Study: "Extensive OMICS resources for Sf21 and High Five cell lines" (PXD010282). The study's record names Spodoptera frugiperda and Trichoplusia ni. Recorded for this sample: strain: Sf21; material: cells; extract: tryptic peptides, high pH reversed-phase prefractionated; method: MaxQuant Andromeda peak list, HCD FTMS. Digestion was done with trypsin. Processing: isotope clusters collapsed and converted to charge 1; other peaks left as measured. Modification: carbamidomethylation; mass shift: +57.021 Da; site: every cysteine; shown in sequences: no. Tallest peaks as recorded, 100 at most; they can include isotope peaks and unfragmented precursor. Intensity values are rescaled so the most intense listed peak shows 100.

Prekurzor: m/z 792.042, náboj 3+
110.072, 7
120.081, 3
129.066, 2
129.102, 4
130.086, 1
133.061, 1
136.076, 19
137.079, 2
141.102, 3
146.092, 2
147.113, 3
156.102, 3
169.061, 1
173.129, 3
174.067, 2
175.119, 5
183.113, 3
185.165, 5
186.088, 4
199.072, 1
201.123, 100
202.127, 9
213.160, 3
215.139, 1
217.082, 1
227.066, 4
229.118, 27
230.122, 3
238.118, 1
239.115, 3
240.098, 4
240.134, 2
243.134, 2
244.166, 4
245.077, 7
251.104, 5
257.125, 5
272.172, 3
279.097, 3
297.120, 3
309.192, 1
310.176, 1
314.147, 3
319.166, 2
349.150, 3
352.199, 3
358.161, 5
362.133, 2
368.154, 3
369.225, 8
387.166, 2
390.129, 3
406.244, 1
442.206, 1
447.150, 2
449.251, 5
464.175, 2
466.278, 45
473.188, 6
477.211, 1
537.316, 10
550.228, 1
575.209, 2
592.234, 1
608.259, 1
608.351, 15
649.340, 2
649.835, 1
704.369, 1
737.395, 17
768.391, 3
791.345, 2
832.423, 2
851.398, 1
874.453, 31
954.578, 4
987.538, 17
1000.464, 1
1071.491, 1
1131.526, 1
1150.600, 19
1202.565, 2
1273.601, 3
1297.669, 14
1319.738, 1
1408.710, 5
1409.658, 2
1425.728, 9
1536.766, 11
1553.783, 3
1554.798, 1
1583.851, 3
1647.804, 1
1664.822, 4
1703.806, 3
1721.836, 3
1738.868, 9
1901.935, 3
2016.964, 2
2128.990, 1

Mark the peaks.
ion	m/z
y1 +R	175.119
y2 +P	272.172
y3 +P	369.225
y4 +P	466.278
y5 +A	537.316
y6 +A	608.351
y7 +E	737.395
y8 +H	874.453
y9 +L	987.538
y10 +Y	1150.600
y11 +F	1297.669
y11^2	649.340
y12 +Q	1425.728
y13 +Q	1553.783
y15 +GQ	1738.868
y16 +Y	1901.935
y17 +D	2016.964
b2 +DI	229.118
b3 +E	358.161
b4 +D	473.188
y3-NH3	352.199
y4-NH3	449.251
y12-NH3	1408.710
y12-H2O^2	704.369
y13-NH3	1536.766
y13-H2O^2	768.391
y14-NH3	1664.822
y14-H2O^2	832.423
y15-NH3	1721.836
y17-NH3^2	1000.464
y18-NH3	2128.990
a2	201.123
int GQ	186.088
int IE-CO	215.139
int ED-CO	217.082
int ED-H2O	227.066
int AAP	240.134
int IE	243.134
int ED	245.077
int DY-CO	251.104
int QQ	257.125
int DY	279.097
int GQQ	314.147
int YGQ	349.150
int GQQQ	442.206
int DYGQ	464.175
int YGQQ	477.211
imm H	110.072
imm F	120.081
imm Y	136.076
imm Y 13C	137.079
a2 13C	202.127
b2 13C	230.122
y11^2 13C	649.835
y13 13C	1554.798

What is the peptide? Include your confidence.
{"DIEDYGQQQFYLHEAAPPPR": "almost certain"}

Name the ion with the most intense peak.
That's a2 at m/z 201.123, in other words the first 2 residues (DI), charge 1+, minus CO.

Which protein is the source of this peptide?
Patronin-like isoform X1 (LOC118273629, A0A9R0DSF2, Spodoptera frugiperda), residues 892 to 911 (other genes whose proteins hold it: 1).

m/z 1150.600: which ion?
The ion y10 gives the peak at m/z 1150.600; it corresponds to the last 10 residues (YLHEAAPPPR), charge 1+.

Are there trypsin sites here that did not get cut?
It has none.